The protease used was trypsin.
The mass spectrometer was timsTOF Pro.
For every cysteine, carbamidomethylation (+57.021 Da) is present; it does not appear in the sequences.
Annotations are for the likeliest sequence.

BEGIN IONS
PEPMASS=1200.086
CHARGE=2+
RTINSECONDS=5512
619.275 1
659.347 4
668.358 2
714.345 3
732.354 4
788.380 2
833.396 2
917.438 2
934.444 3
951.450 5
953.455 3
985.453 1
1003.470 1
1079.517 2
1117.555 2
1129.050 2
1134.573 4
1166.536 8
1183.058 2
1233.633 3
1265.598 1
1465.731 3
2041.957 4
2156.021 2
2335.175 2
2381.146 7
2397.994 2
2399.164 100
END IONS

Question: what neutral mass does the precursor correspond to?
2398.157 Da, which is the difference m/z − 1.00728 multiplied by 2.

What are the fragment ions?
659.347 [y5], 788.380 [y6 +E], 951.450 [y7 +Y], 1079.517 [y8 +Q], 1166.536 [y9 +S], 1265.598 [y10 +V], 1465.731 [y12 +SL], 2156.021 [y18], 1129.050 [y19++ +T], 619.275 [b6], 732.354 [b7 +I], 833.396 [b8 +T], 934.444 [b9 +T], 1134.573 [b11 +SL], 1233.633 [b12 +V], 668.358 [b7-CH4SO], 714.345 [b7-H2O], 1003.470 [b10-H2O], 2399.164 [parent]

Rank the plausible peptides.
AATIM[Oxidation]DITTSLVSQYEDQLQR
Assignment confidence: 99%